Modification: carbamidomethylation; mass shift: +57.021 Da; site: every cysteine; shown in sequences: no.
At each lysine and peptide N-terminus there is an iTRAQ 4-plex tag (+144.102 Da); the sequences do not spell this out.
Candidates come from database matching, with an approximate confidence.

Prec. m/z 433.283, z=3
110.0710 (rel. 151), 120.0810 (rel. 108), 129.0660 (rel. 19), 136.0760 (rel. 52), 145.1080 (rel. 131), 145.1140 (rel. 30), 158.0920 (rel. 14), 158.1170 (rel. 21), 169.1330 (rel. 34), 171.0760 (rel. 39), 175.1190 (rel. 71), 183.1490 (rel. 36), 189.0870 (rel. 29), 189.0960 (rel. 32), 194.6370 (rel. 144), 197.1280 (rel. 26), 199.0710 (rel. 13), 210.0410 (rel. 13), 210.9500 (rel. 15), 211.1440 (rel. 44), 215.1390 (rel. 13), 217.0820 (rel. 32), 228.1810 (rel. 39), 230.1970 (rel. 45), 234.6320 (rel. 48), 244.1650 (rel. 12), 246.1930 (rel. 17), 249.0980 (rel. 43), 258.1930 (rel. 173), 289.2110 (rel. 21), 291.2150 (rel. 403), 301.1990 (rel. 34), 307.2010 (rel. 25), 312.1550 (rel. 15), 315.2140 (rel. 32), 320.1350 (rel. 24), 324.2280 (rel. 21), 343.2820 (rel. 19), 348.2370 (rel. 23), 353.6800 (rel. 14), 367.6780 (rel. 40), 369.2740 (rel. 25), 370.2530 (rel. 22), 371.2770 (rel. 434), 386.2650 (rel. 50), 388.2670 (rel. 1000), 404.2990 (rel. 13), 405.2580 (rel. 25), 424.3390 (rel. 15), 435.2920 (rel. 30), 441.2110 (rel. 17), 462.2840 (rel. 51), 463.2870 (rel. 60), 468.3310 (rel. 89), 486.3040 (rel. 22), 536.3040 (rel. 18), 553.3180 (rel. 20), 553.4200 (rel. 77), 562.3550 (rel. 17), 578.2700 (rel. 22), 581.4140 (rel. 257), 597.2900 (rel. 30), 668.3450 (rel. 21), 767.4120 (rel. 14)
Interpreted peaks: 145.1080 tag ion, 183.1490 internal IP-CO, 189.0870 internal TD-CO, 194.6370 y2 2+, 197.1280 internal LT-H2O, 199.0710 internal TD-H2O, 211.1440 internal IP, 215.1390 internal LT, 217.0820 internal TD, 230.1970 a1, 258.1930 b1, 291.2150 y1, 324.2280 internal IPL, 343.2820 a2, 371.2770 b2, 388.2670 y2, 468.3310 b3, 553.4200 a4, 581.4140 b4
Assignment: IIPLLTDPK
Estimated confidence: 0.99
Chemical formula: C56[13C]6H108N12[15N]2O15; Calculated mass: 1296.8261 Da; Bond coverage: 6 of 8; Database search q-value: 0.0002; Protein match: Epoxide hydrolase 1 (Ephx1, Q9D379); Position in protein: 160-168; Organism: Mus musculus; Neutral mass: 1296.827 Da

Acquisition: The biological material was derived from Mus musculus. Conditions of this sample: material: sperm; itraq mix: Cmtm4 knockout and wild type. The digestion used trypsin. The measurements were made on Q Exactive.